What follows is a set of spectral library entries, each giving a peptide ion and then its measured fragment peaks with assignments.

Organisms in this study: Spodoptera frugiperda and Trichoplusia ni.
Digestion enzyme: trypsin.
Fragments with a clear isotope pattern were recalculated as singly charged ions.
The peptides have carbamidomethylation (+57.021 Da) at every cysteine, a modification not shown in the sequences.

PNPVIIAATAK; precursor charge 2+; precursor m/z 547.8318
125.071	21	?
129.102	17	y1-H2O
136.076	16	?
147.113	23	y1
167.082	123	?
169.134	96	internal PV-CO
184.108	144	a2
195.076	39	b2-NH3
197.129	100	internal PV
207.113	11	?
212.103	455	b2
218.150	21	y2
264.135	14	?
292.129	11	b3-NH3
294.145	12	?
309.156	28	b3
310.212	85	internal PVI
311.172	22	internal NPV
319.196	52	y3
339.204	15	?
363.203	35	?
380.228	15	a4
381.251	20	?
390.236	55	y4
391.198	49	b4-NH3
395.300	15	?
408.224	31	b4
423.297	35	internal PVII
428.250	13	?
452.287	37	?
462.275	18	?
470.297	12	?
494.335	52	internal PVIIA
521.308	15	b5
553.336	10	?
556.343	10	y6-H2O
565.372	56	internal PVIIAA
574.357	221	y6
648.406	33	?
666.418	32	?
687.440	353	y7
719.445	34	?
737.456	10	?
786.508	130	y8
865.554	40	y9-H2O
883.562	999	y9
885.578	14	?
921.537	147	?
963.554	87	?
997.607	85	y10
1008.581	24	?
1009.567	13	?
Match confidence: 99%

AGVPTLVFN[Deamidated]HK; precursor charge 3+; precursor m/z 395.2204
120.081	116	immonium F
129.066	54	b2
129.102	297	y1-H2O
130.087	58	y1-NH3
147.113	49	y1
155.357	49	?
156.076	136	?
171.113	294	internal PT-CO
172.224	53	?
173.091	53	?
178.209	249	?
181.097	372	internal PT-H2O
195.077	51	?
198.086	66	?
199.108	302	internal PT
225.099	125	?
228.133	81	b3
266.161	239	y2-H2O
281.090	57	?
282.182	90	?
284.171	999	y2
294.182	263	internal PTL-H2O
312.191	56	internal PTL
381.186	128	y3-H2O
399.199	340	y3
399.327	70	?
400.158	82	internal FN[Deamidated]H
408.227	94	b5-H2O
528.261	241	?
546.266	434	y4
627.329	127	?
645.339	88	y5
740.408	81	?
758.419	92	y6
859.469	225	y7
Match confidence: 99%

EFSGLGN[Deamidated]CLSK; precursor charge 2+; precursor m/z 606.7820
120.081	178	immonium F
129.102	80	y1-H2O
136.076	90	?
147.113	155	y1
147.389	127	?
175.120	102	?
178.235	354	?
186.125	98	?
188.621	80	?
199.107	93	?
213.124	364	?
214.119	901	?
221.085	103	?
227.103	388	?
231.112	152	?
234.147	102	y2
239.094	129	?
239.588	98	?
247.144	80	?
249.124	612	a2
258.144	121	internal SGL
275.443	85	?
277.117	91	b2
327.167	920	?
346.141	99	b3-H2O
361.244	164	?
369.261	128	?
372.214	82	?
385.152	137	?
426.242	228	?
436.247	124	?
447.738	255	?
461.730	178	?
507.259	113	y4
563.335	157	?
601.325	122	?
622.289	153	y5
679.310	999	y6
702.377	935	?
801.444	144	?
849.413	359	y8
898.502	324	?
922.454	106	?
936.446	686	y9
1087.573	968	?
Match confidence: 99%

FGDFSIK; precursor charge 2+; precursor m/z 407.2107
110.072	20	?
120.081	999	immonium F
129.102	74	y1-H2O
130.087	64	y1-NH3
132.081	11	?
132.102	15	?
136.076	23	?
147.113	107	y1
173.129	25	?
175.119	24	?
177.102	46	a2
187.144	13	?
205.097	26	b2
216.080	17	?
217.098	15	internal FS-H2O
231.113	20	?
233.165	18	?
235.107	27	internal FS
249.123	18	?
260.197	62	y2
263.103	16	internal DF
288.204	15	?
308.161	21	?
320.125	39	b3
332.124	24	internal DFS-H2O
347.229	48	y3
350.135	17	internal DFS
362.134	14	?
389.146	77	?
474.232	14	?
494.298	66	y4
502.232	12	?
609.324	28	y5
611.396	13	?
666.346	139	y6
Match confidence: 99%

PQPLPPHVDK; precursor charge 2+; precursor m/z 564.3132
122.169	11	?
127.050	12	?
129.102	16	y1-H2O
136.075	21	?
141.101	11	?
147.113	15	y1
147.388	19	?
149.044	12	?
157.061	12	?
166.519	12	?
169.097	14	?
175.119	13	?
183.149	23	internal PL-CO
198.124	175	a2
211.145	51	internal PL
226.119	514	b2
234.145	18	?
237.134	14	internal HV
262.142	25	y2
332.174	22	internal PPH
333.211	18	?
346.691	17	y6^2+
361.209	14	y3
431.240	59	internal PPHV
498.269	55	y4
546.266	66	internal PPHVD
595.322	96	y5
641.383	51	internal PLPPHV
657.414	16	?
674.365	50	y6-H2O
692.373	999	y6
735.785	18	?
855.372	46	?
902.510	746	y8
1012.557	108	y9-H2O
Match confidence: 99%